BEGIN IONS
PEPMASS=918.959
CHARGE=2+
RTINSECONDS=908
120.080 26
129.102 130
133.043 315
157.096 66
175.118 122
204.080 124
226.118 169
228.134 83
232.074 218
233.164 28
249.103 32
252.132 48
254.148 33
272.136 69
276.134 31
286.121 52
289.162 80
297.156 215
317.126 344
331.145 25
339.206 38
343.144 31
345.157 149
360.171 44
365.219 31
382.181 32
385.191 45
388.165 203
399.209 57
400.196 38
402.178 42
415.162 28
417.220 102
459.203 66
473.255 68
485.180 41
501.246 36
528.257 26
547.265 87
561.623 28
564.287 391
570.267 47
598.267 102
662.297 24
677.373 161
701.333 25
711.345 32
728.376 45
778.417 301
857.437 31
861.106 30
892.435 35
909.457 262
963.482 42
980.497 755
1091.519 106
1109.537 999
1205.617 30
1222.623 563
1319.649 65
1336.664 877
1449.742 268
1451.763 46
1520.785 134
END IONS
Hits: {"GVC[Carbamidomethyl]ALNLEAMTIFQNR": "firm"}
Elemental formula: C78H129N23O24S2; Calculated monoisotopic mass: 1835.9022 Da; Intensity explained: 86%; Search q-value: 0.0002; Order not fixed by the main ion series: G1-V2
Peak annotations:
y1+: 175.118
y2+: 289.162
y3+: 417.220
y4+: 564.287
y5+: 677.373
y6+: 778.417
y7+: 909.457
y8+: 980.497
y9+: 1109.537
y10+: 1222.623
y11+: 1336.664
y12+: 1449.742
y13+: 1520.785
b2+: 157.096
b3+: 317.126
b4+: 388.165
b5+: 501.246
b7+: 728.376
y2-NH3+: 272.136
y3-H2O+: 399.209
y3-NH3+: 400.196
y4-NH3+: 547.265
y7-NH3+: 892.435
y9-H2O+: 1091.519
y11-NH3+: 1319.649
b6-NH3+: 598.267
b7-NH3+: 711.345
a2+: 129.102
a4+: 360.171
a5+: 473.255
internal C[Carbamidomethyl]A-CO: 204.080
internal LN: 228.134
internal C[Carbamidomethyl]A: 232.074
internal FQ: 276.134
internal VC[Carbamidomethyl]A: 331.145
internal C[Carbamidomethyl]AL: 345.157
internal C[Carbamidomethyl]ALN: 459.203
F immonium: 120.080
C(cam) immonium: 133.043

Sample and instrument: Experimental condition: material: cells. The protease used was trypsin. Spectra from Orbitrap Fusion Lumos.